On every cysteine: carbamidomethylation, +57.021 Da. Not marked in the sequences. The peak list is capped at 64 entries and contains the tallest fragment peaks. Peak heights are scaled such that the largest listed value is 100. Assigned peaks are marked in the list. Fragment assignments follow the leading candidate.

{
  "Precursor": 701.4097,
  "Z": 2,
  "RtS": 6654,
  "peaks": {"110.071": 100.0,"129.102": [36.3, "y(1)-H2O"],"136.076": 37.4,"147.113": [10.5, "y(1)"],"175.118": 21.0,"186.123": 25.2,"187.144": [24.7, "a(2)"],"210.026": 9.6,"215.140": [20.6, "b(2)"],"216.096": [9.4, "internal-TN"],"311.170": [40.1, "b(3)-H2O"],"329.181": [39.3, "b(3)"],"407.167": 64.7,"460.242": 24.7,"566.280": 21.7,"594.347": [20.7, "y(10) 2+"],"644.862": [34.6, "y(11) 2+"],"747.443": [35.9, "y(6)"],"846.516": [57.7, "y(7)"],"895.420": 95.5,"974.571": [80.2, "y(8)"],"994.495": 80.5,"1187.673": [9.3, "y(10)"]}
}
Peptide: ITNVQVIMKVEK
Conf.: almost certain, 99%
Elemental formula: C62H112N16O18S
Theoretical neutral mass: 1400.8061 Da
Intensity explained: 47%
Bonds covered: 7 of 11
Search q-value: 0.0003
Neutral mass: 1400.805 Da
Order not fixed by the main ion series: I7-E11

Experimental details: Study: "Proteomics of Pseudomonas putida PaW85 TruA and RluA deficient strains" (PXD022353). Sample species: Pseudomonas putida KT2440. Experimental condition: strain: PaW85 (KT2440 isogenic); material: whole cells; genotype: truA deletion; medium: M9 glucose + casamino acids; time: mid-log phase. Digestion enzyme: trypsin. Measurements were performed with LTQ Orbitrap XL as the instrument.